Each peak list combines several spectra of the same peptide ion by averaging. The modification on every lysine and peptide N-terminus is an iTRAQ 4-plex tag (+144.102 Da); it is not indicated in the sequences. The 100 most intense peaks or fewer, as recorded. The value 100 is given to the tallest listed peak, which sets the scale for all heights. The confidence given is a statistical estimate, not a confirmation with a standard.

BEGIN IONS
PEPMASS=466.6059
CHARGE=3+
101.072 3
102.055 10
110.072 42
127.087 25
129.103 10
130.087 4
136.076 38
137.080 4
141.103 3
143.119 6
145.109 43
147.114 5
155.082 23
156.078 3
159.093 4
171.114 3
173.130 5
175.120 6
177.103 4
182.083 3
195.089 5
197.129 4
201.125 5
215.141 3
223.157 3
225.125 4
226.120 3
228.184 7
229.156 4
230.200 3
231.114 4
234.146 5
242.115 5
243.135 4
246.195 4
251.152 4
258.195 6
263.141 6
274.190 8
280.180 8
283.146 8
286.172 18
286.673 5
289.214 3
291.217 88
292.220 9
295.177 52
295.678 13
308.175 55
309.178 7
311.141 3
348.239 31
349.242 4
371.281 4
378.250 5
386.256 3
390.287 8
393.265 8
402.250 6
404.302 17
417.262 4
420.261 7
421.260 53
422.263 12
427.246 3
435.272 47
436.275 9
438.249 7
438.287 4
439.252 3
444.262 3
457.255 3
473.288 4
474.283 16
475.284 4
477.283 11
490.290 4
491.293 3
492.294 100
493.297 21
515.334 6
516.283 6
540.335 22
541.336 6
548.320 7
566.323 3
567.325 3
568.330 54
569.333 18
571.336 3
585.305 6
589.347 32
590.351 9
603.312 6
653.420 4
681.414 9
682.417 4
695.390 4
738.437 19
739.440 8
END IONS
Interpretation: YIFLGAPGSGK
Chance of being right: 99%
Chemical formula: C61[13C]6H104N14[15N]2O16
Calculated mass: 1396.7958 Da
Bonds covered: 10 of 10
Order not shown by the fragments: none
Peak labels: 492.294 (y4) | 291.217 (y1) | 308.175 (b1) | 568.330 (b3) | 421.260 (b2) | 295.177 (y5^2+) | 435.272 (y3) | 145.109 (tag ion) | 136.076 (immonium Y) | 589.347 (y5) | 348.239 (y2) | 127.087 (internal PG-28) | 155.082 (internal PG) | 540.335 (a3) | 493.297 (y4 13C) | 738.437 (b5) | 286.172 (y5-18^2+) | 569.333 (b3 13C) | 474.283 (y4-18) | 295.678 (y5^2+ 13C) | 422.263 (b2 13C) | 292.220 (y1 13C) | 681.414 (b4) | 590.351 (y5 13C) | 436.275 (y3 13C) | 739.440 (b5 13C) | 280.180 (a1) | 283.146 (internal GAPG) | 393.265 (a2) | 274.190 (y1-17) | 309.178 (b1 13C) | 541.336 (a3 13C) | 143.119 (internal LG-28) | 286.673 (y5-18^2+ 13C) | 242.115 (internal PGS) | 349.242 (y2 13C) | 417.262 (y3-18) | 137.080 (immonium Y 13C) | 682.417 (b4 13C) | 475.284 (y4-18 13C) | 653.420 (a4) | 171.114 (internal LG) | 571.336 (y5-18) | 226.120 (internal GAP)

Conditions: The sample analysed here came from Plasmodium falciparum. Precursor fragmentation: HCD.